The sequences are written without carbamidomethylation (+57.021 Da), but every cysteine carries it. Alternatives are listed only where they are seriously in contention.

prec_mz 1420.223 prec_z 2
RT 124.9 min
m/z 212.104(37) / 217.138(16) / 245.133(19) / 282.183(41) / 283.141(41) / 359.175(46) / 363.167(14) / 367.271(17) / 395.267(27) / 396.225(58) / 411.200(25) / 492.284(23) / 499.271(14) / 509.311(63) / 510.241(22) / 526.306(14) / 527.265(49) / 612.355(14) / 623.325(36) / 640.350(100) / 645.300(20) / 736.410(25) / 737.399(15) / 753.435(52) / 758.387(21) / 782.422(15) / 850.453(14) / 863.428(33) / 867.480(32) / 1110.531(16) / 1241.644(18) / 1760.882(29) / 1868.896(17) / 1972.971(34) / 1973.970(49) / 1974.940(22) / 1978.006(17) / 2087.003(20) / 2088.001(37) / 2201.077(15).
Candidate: MINPALINPDPLSDEDKLPNAQYAIS (90%)
Chemical formula: C125H199N31O42S
Backbone bonds with an ion: 8 of 25
Measured neutral mass: 2838.431 Da
Marked peaks:
m/z 212.10: internal NP
m/z 217.14: a2
m/z 245.13: b2
m/z 282.18: internal PAL
m/z 283.14: internal NPA
m/z 359.18: b3
m/z 363.17: internal AQY
m/z 395.27: internal PALI
m/z 396.23: internal INPA
m/z 411.20: internal PNAQ
m/z 499.27: a5
m/z 509.31: internal PALIN
m/z 510.24: b5-NH3
m/z 527.27: b5
m/z 612.36: a6
m/z 623.33: b6-NH3
m/z 640.35: b6
m/z 645.30: internal PNAQYA
m/z 736.41: b7-NH3
m/z 753.44: b7
m/z 850.45: b8-NH3
m/z 863.43: y8
m/z 867.48: b8
m/z 1760.88: y16
m/z 1972.97: y18
m/z 1973.97: y18 iso1
m/z 2087.00: y19
m/z 2088.00: y19 iso1

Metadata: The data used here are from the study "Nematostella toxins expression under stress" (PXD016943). Derived from Nematostella vectensis. Sample conditions: material: whole polyps (3 females pooled); strain: North Carolina population; treatment: control (20 °C, normal conditions). Enzyme: trypsin. Spectra were acquired by HCD fragmentation; the instrument was Q Exactive.